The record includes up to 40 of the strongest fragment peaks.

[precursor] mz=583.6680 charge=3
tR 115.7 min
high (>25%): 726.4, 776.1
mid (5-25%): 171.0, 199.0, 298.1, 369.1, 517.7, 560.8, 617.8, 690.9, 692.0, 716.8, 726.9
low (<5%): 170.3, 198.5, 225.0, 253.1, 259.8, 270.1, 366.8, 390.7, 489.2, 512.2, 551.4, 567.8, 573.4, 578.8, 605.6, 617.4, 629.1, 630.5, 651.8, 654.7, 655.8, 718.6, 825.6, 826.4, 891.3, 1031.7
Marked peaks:
m/z 512.2: y8++
m/z 560.8: y9++ +P
m/z 617.4: y10++ +I
m/z 690.9: y11++ +F
m/z 726.9: y12++ +A
m/z 776.1: y13++ +V
m/z 517.7: y13+++
m/z 199.0: b2 +VV
m/z 298.1: b3 +V
m/z 369.1: b4 +A
m/z 891.3: y7-H2O
m/z 171.0: a2
Candidate peptides:
- VVVAFIPNEPPRWPK | 99%
PTMs: none | Molecular formula: C85H129N21O19 | Calculated mass: 1747.9774 Da | Precursor error: +2.7 ppm | Intensity explained: 70% | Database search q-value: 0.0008 | From protein: Sulfite reductase, dissimilatory-type, subunit beta (dsrB, A0A975GSN7) | Residues: 302-316 | Species: Desulfonema magnum | Neutral mass: 1747.982 Da

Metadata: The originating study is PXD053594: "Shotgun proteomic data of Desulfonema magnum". Sample from Desulfonema magnum str. Montpellier. Cell pellets lysed in urea/thiourea buffer, reduced, alkylated, in-solution trypsin digest (1 µg); nanoLC trap-column with 25 cm C18 column, 240 min gradient; captive spray ESI, amaZon speed ETD ion trap, positive mode, top-20 MS/MS. Sample conditions: material: cells; medium: benzoate; extract: whole-cell lysate, in-solution tryptic digest (shotgun). The proteins had been digested by trypsin. Note that the instrument was Bruker Daltonics amaZon series. Low-resolution MS/MS; allow 0.5 m/z on fragment masses.